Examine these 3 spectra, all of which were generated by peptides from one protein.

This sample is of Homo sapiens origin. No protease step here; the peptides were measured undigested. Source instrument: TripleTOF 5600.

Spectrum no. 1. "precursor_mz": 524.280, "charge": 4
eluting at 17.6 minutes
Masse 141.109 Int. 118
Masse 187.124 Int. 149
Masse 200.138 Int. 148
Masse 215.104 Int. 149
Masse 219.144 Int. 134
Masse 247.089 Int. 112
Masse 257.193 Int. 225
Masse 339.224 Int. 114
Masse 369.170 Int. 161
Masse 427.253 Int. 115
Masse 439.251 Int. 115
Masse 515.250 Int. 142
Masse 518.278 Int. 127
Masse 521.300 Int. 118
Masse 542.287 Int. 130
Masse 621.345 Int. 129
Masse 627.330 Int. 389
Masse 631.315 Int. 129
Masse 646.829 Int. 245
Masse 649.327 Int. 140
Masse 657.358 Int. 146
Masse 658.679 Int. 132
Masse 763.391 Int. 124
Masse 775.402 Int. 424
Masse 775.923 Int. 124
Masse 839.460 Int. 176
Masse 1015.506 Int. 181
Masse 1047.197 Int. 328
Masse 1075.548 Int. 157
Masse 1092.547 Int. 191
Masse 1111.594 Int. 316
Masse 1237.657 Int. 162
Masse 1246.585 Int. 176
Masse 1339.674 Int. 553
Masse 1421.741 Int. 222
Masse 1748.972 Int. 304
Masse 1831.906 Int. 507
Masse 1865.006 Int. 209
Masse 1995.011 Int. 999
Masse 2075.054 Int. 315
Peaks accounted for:
- 1092.547: y8
- 646.829: y10^2 +TV
- 1421.741: y11 +E
- 775.402: y12^2 +K
- 839.460: y13^2 +K
- 1748.972: y14 +A
- 627.330: y15^3 +M
- 1995.011: y16 +D
- 215.104: b2 +VD
- 1075.548: y8-NH3
Top hit: VDMAKKETVWRLEEFGR
Probability: 0.99
Lower-ranked matches: none close

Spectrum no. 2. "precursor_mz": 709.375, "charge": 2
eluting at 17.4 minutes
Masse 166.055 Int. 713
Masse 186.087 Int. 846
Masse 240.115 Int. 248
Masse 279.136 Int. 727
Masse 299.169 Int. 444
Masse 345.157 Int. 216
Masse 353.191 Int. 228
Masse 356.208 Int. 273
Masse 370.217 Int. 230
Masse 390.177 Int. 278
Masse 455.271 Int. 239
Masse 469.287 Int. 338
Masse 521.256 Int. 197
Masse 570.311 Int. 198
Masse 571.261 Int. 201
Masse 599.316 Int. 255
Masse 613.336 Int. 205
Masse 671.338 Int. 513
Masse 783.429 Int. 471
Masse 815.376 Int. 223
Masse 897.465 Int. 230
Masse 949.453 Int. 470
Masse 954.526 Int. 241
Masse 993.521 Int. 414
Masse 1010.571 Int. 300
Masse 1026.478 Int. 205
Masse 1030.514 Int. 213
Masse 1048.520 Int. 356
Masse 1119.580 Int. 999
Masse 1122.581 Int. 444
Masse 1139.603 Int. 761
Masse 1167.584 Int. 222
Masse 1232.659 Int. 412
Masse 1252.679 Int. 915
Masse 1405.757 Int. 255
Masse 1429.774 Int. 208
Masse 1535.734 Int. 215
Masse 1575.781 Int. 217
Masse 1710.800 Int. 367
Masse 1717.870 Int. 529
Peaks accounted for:
- 166.055: y1 +M[+15.9949]
- 279.136: y2 +I
- 521.256: y4 +LE
- 949.453: y8
- 1048.520: y9 +V
- 1119.580: y10 +A
- 1232.659: y11 +I
- 186.087: b2 +AN
- 299.169: b3 +I
- 783.429: b8
- 897.465: b9 +N
- 1010.571: b10 +L
- 1139.603: b11 +E
- 570.311: b11^2
- 1252.679: b12 +I
- 390.177: y3-H2O
- 1030.514: y9-H2O
- 993.521: b10-NH3
- 1122.581: b11-NH3
Top hit: ANIAVDKANLEIM[+15.9949]
Probability: 0.99
Lower-ranked matches: none close

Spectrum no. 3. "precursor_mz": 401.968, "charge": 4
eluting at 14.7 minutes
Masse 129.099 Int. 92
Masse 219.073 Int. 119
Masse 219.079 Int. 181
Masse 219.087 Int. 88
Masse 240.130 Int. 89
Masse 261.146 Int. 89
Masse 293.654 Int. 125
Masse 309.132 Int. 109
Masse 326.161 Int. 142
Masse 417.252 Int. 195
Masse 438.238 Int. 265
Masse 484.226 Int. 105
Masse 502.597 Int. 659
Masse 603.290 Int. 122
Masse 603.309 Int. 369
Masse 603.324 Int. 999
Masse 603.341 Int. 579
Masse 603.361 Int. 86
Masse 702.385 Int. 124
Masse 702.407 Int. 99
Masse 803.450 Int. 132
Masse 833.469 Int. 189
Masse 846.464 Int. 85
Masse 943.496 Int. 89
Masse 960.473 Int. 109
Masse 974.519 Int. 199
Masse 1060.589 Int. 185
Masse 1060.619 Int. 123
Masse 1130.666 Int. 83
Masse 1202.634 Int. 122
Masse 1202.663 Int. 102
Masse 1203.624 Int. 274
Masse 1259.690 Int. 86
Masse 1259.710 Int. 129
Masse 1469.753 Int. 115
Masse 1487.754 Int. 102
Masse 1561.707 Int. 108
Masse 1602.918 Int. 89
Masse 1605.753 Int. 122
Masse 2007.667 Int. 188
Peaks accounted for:
- 261.146: y2 +LE
- 417.252: y3 +R
- 603.324: y4 +W
- 702.385: y5 +V
- 803.450: y6 +T
- 1060.589: y8 +KE
- 1259.710: y10 +AK
- 502.597: y12^3 +DM
- 293.654: y4-NH3^2
- 1487.754: y12-H2O
Top hit: VDMAKKETVWRLE
Probability: 0.99
Lower-ranked matches: none close

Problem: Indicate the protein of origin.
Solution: HLA class II histocompatibility antigen, DR alpha chain (HLA-DRA, P01903).

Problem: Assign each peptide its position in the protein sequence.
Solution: VDMAKKETVWRLE (59-71), VDMAKKETVWRLEEFGR (59-75), ANIAVDKANLEIM (86-98).

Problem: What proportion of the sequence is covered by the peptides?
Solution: 12% of the sequence (30 out of 254 residues).